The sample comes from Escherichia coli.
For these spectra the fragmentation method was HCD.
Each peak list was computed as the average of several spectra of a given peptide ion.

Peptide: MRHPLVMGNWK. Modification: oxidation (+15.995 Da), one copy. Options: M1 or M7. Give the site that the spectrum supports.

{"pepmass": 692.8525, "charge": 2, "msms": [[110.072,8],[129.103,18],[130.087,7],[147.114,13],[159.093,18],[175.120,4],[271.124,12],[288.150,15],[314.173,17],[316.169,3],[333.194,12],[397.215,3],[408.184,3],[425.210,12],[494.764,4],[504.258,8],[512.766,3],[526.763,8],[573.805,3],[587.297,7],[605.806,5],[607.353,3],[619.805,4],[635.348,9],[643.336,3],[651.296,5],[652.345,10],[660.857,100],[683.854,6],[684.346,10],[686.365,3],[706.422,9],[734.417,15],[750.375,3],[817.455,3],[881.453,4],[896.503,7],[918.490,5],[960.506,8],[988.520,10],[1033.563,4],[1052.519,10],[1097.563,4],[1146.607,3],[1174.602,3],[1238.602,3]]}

Assigned site M7: MRHPLVM[+15.9949]GNWK. Modification at M7 explains b2 at 288.150, b3 at 425.210 and b6 at 734.417; modification at M1 does not.

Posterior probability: 0.99
Peak annotations: {"110.07": "imm(H)", "129.10": "y1-H2O", "130.09": "y1-NH3", "147.11": "y1", "159.09": "imm(W)", "271.12": "b2-NH3", "288.15": "b2", "316.17": "y2-NH3", "333.19": "y2", "397.22": "a3", "408.18": "b3-NH3", "425.21": "b3", "504.26": "y4", "526.76": "b9²⁺", "587.30": "y5-CH4SO", "607.35": "a5", "619.81": "b10²⁺", "635.35": "b5", "651.30": "y5", "660.86": "parent-CH4SO²⁺", "683.85": "parent-H2O²⁺", "684.35": "parent-NH3²⁺", "686.37": "y6-CH4SO", "706.42": "a6", "734.42": "b6", "817.46": "b7-CH4SO", "881.45": "b7", "896.50": "y8-CH4SO", "960.51": "y8", "988.52": "b9-CH4SO", "1033.56": "y9-CH4SO", "1052.52": "b9", "1097.56": "y9", "1174.60": "b10-CH4SO", "1238.60": "b10"}